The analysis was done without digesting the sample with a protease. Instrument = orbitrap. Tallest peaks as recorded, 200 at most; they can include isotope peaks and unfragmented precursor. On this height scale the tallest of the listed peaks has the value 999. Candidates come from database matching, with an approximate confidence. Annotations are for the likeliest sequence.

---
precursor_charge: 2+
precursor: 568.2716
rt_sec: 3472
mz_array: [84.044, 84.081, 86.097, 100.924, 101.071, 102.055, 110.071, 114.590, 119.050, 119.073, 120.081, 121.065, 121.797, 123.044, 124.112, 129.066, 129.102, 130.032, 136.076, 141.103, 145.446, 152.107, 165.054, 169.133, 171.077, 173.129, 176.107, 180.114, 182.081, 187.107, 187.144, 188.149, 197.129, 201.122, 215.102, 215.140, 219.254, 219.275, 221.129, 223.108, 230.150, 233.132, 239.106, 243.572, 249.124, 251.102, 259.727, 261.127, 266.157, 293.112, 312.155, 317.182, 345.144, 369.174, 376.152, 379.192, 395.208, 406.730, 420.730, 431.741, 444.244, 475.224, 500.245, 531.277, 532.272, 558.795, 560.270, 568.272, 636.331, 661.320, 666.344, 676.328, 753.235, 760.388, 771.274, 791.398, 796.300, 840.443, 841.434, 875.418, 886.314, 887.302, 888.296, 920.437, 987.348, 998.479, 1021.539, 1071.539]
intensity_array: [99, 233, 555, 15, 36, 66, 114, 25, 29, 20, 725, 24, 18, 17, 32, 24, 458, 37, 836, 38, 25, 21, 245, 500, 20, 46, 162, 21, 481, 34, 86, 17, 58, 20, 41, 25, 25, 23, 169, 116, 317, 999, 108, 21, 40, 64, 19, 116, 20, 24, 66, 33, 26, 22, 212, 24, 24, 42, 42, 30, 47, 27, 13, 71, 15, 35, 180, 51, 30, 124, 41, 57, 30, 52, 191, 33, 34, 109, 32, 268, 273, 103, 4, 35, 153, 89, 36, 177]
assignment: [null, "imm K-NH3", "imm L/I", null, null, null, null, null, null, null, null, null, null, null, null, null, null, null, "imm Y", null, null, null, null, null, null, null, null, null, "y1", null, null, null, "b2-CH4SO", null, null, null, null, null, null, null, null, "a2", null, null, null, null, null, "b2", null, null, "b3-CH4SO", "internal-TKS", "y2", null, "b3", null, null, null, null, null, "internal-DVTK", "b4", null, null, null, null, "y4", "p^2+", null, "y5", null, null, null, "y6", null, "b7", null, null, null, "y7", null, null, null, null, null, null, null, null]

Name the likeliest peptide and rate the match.
M(ox)IDVTKSYY
Estimated probability: 0.99
Other contenders: n/a

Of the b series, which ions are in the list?
b2, b3, b4 and b7.

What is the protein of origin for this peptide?
Dynactin subunit 5 (DCTN5, Q9BTE1), residues 165 to 173.